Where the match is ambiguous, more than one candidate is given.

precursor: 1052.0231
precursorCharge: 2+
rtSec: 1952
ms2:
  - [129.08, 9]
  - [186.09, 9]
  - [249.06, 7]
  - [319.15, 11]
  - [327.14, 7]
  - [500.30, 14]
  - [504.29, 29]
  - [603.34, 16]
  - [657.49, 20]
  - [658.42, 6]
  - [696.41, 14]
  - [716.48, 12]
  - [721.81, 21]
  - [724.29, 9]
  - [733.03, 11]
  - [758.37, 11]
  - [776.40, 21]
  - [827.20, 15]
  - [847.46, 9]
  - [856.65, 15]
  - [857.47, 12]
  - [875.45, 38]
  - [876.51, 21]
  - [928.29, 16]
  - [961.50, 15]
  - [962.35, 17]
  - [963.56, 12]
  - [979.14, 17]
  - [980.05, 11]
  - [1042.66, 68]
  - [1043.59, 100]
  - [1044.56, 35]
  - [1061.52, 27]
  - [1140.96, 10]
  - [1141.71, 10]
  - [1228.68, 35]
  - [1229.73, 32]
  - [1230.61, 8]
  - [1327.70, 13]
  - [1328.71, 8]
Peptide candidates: {"TFSDSTHVSVPNDIVGKGDK": "99%"}
Modified residues: none; Share of listed intensity explained: 59%; Measured neutral mass: 2102.032 Da
Ions assigned: y1-H2O+ (129.08), b2+ (249.06), y3+ (319.15), y5+ (504.29), y6+ (603.34), y7+ (716.48), y14++ (733.03), b7-H2O+ (758.37), b7+ (776.40), y16++ (827.20), a8+ (847.46), b8+ (875.45), b8+ isotope (876.51), y18++ (928.29), b9+ (962.35), b19++ (979.14), y10+ (1042.66), b10+ (1061.52), y11+ (1141.71), y12+ (1228.68), y12+ isotope (1229.73), y13+ (1327.70), y13+ isotope (1328.71)

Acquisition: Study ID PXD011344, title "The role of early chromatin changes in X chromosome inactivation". This sample is of Mus musculus origin. Sample details: strain: TX1072 female embryonic stem cell line or derived clone; material: embryonic stem cell nuclear extract; extract: anti-FLAG immunoprecipitation, on-bead digest. Cleaved with trypsin. Instrument = Orbitrap Fusion; fragmentation = HCD. Fragment tolerance: 0.5 m/z.